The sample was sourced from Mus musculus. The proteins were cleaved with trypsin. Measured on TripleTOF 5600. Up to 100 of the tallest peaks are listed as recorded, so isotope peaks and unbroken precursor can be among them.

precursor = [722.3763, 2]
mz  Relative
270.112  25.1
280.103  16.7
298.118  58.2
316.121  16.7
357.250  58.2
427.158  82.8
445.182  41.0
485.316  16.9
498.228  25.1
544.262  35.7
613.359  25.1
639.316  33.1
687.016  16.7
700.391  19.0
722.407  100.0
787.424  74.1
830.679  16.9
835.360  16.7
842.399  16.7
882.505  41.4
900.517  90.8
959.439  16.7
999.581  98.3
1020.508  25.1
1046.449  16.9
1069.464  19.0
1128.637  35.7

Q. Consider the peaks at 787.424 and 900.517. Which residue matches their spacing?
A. They sit 113.093 apart, and that matches leucine or isoleucine (L/I) (residue mass 113.084).

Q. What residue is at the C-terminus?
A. That is lysine (K).

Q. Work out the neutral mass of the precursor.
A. Mass (neutral) 1442.738 Da, computed as (m/z − 1.00728) × 2.

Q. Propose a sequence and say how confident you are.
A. EWEVLSSQGAPLK
Confidence: 99%
Could also be: none

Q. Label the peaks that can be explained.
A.
- 298.118: b2-H2O+
- 357.250: y3+
- 427.158: b3-H2O+
- 485.316: y5+
- 613.359: y6+
- 639.316: b5-H2O+
- 700.391: y7+
- 787.424: y8+
- 882.505: y9-H2O+
- 900.517: y9+
- 959.439: b8+
- 999.581: y10+
- 1128.637: y11+